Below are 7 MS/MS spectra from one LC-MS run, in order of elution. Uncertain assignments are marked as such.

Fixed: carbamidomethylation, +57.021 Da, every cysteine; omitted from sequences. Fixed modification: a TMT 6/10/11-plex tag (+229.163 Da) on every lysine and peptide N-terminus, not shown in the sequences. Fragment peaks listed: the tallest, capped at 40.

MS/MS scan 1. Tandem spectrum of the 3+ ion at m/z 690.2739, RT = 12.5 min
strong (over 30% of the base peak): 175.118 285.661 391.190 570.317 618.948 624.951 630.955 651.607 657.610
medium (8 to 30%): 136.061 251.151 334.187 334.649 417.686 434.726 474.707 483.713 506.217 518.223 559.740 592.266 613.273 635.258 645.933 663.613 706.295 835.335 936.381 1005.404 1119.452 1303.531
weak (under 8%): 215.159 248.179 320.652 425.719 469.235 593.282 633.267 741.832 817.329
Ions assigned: y1 +R (175.118), y3 +SE (391.190), y4 +D (506.217), y5 +E (635.258), y6 +A (706.295), y7 +E (835.335), y8 +T (936.381), b2^2 +RD (251.151), b3^2 +S[Phospho] (334.649), b6^2 +PSN (483.713), y7-18 (817.329), y9-98 (1005.404), y10-98 (1119.452), y12-98 (1303.531), b3-98 (570.317), b3-98^2 (285.661), b4-98^2 (334.187), b5-18^2 (417.686), b6-98^2 (434.726), b6-18^2 (474.707), b7-98^2 (518.223), b9-98^2 (633.267), precursor-98^3 (657.610)
Candidate: RDS[Phospho]PSNS[Phospho]TEAEDSER, probability 90% / RDS[Phospho]PS[Phospho]NSTEAEDSER, probability 5%
These differ only in where the modification sits.
Precursor error: +0.6 ppm; Bond coverage: 10 of 14; Source protein: Methionine--tRNA ligase, cytoplasmic (mars1, A0AB32TPL0); Observed mass: 2067.800 Da

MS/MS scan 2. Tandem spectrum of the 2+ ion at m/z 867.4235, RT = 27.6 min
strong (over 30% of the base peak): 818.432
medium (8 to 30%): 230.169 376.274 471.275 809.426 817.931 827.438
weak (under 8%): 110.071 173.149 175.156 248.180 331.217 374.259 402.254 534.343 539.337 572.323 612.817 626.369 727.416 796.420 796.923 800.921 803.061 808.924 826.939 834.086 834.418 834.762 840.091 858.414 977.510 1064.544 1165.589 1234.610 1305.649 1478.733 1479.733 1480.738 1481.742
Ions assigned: y1 +K (376.274), y2 +Y (539.337), y3 +S (626.369), y4 +T (727.416), y6 +SY (977.510), y7 +S (1064.544), y8 +T (1165.589), b1 +T (331.217), b2 +A (402.254), y9-98 (1234.610), y10-98 (1305.649), b3-98 (471.275), b4-98 (572.323), a2 (374.259), precursor-98^2 (818.432), precursor-18^2 (858.414), tag ion (230.169)
Candidate: TAS[Phospho]TSSYTSYK, probability 99%
Precursor error: -0.1 ppm; Bond coverage: 9 of 10; Source protein: Drebrin-like protein A isoform X1 (si:dkey-40c11.2, F1QWF1); Observed mass: 1732.832 Da

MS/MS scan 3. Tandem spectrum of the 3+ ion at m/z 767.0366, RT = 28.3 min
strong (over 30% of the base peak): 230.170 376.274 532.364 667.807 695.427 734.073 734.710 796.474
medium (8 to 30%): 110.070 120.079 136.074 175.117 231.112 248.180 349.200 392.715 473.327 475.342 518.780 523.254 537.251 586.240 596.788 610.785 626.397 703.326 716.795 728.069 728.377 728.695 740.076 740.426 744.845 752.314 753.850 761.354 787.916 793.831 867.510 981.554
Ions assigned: y1 +K (376.274), y2 +V (475.342), y3 +G (532.364), y4 +Y (695.427), y5 +T (796.474), y6 +A (867.510), y7 +N (981.554), b7^2 (586.240), b9^2 +FN (716.795), b10^2 +A (752.314), b4-98^2 (349.200), b5-98^2 (392.715), b7-98^2 (537.251), b8-98^2 (610.785), b9-98^2 (667.807), b10-98^2 (703.326), b11-98^2 (753.850), b11-18^2 (793.831), precursor-17^3 (761.354), imm(F) (120.079), imm(Y) (136.074), tag ion (230.170)
Candidate: RQNS[Phospho]SCEFNATYGVK, probability 90% / RQNSS[Phospho]CEFNATYGVK, probability 5%
These differ only in where the modification sits.
Precursor error: +0.4 ppm; Bond coverage: 8 of 14; Source protein: TSC complex subunit 1b (tsc1b, E7FEJ0); Observed mass: 2298.088 Da

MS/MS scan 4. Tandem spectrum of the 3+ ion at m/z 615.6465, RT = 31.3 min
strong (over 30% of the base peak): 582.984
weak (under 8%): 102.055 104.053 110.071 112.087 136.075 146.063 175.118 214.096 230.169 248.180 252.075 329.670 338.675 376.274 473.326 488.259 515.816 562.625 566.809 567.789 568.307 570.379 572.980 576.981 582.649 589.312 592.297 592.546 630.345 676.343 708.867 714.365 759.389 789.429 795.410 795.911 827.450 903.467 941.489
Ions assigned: y1 +R (175.118), b4 (589.312), b5 +S (676.343), b6 +L (789.429), b7 +N (903.467), b10^2 +LSR (630.345), y4-98 (488.259), y13-98^2 (708.867), precursor-98^3 (582.984), imm(R-17) (112.087), tag ion (230.169)
Candidate: TGSNSLNLSRPFS[Phospho]R, probability 95%
Precursor error: +1.7 ppm; Bond coverage: 6 of 13; Source protein: La ribonucleoprotein 4Aa (larp4aa, E9QDP4); Observed mass: 1843.918 Da

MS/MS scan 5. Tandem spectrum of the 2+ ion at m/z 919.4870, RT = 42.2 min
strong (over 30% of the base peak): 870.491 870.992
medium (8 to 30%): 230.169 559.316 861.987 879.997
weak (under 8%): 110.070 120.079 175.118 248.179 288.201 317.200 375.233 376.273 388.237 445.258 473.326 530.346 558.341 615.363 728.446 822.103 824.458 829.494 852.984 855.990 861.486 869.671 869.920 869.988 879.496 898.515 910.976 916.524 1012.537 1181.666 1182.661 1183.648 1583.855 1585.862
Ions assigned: y1 +R (175.118), y2 +L (288.201), y3 +S (375.233), y5 +PS (559.316), b1 +S (317.200), b2 +A (388.237), b3 +G (445.258), b4 +L (558.341), b5 +G (615.363), b6 +L (728.446), b7 +T (829.494), b8 +S (916.524), y8-98 (824.458), y10-98 (1012.537), b8-18 (898.515), b11-98 (1181.666), a4 (530.346), precursor-98^2 (870.491), tag ion (230.169), precursor-98^2+i (870.992), b11-98+i (1182.661)
Candidate: SAGLGLTSPVS[Phospho]PSSLR, probability 98%
Precursor error: +2.5 ppm; Bond coverage: 12 of 15; Source protein: Uncharacterized protein znf526 (znf526, A0AA70RF73); Observed mass: 1836.959 Da

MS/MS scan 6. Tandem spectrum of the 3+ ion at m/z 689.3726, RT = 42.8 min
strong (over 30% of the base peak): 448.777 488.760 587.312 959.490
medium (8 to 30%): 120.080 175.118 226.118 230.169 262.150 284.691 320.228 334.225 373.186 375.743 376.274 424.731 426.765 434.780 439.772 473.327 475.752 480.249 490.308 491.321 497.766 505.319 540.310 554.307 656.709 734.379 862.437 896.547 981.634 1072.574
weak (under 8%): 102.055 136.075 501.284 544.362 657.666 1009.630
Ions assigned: y1 +R (175.118), y2 +S (262.150), y5 +PVE (587.312), y6 +F (734.379), y7 +Q (862.437), y8 +P (959.490), y8^2 (480.249), y9 +I (1072.574), b6^2 (497.766), b7^2 +I (554.307), y3-18 (373.186), b3-98^2 (284.691), b4-98^2 (334.225), b5-18^2 (424.731), b6-98 (896.547), b6-98^2 (448.777), b6-18^2 (488.760), b7-98 (1009.630), b7-98^2 (505.319), precursor-98^3 (656.709), internal PQ (226.118), imm(E) (102.055), imm(F) (120.080), tag ion (230.169)
Candidate: RIS[Phospho]VTQIPQFPVESR, probability 99%
Precursor error: +1.7 ppm; Bond coverage: 7 of 14; Source protein: Protein 4.1b isoform X1 (epb41b, A0AC58HFH4); Observed mass: 2065.096 Da

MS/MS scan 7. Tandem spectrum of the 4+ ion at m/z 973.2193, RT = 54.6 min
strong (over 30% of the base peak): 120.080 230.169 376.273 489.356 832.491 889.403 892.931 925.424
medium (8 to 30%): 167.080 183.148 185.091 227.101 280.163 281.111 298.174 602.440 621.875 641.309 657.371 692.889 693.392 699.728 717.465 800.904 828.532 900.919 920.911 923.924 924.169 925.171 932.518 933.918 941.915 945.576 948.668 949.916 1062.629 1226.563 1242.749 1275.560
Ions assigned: y1 +K (376.273), y2 +L (489.356), y3 +L (602.440), y4 +D (717.465), y5 +D (832.491), y6 +L (945.576), y9 +PSL (1242.749), y9^2 (621.875), b6 (889.403), b10^2 (800.904), b12^2 +S[Phospho]D (941.915), b12-98^2 (892.931), b19-98^2 (1275.560), internal PS-18 (167.080), internal PS (185.091), internal PE (227.101), internal PSL-18 (280.163), internal PSL (298.174), internal PSLLDD (641.309), tag ion (230.169)
Candidate: ESAEQDPEQKS[Phospho]DPASS[Phospho]DVEPSLLDDLLK, probability 45% / ESAEQDPEQKS[Phospho]DPAS[Phospho]SDVEPSLLDDLLK, probability 45%
These differ only in where the modification sits.
Source protein: Novel protein (si:dkey-238c7.16, A3KNR2); Observed mass: 3888.848 Da

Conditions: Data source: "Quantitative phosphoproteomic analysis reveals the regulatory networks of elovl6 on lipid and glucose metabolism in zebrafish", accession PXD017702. organism=Danio rerio. Recorded for this sample: material: liver; extract: IMAC phosphopeptide enrichment; tmt mix: wild type and elovl6 knockout livers. The sample was digested using trypsin. Instrument = Q Exactive Plus; fragmentation = HCD.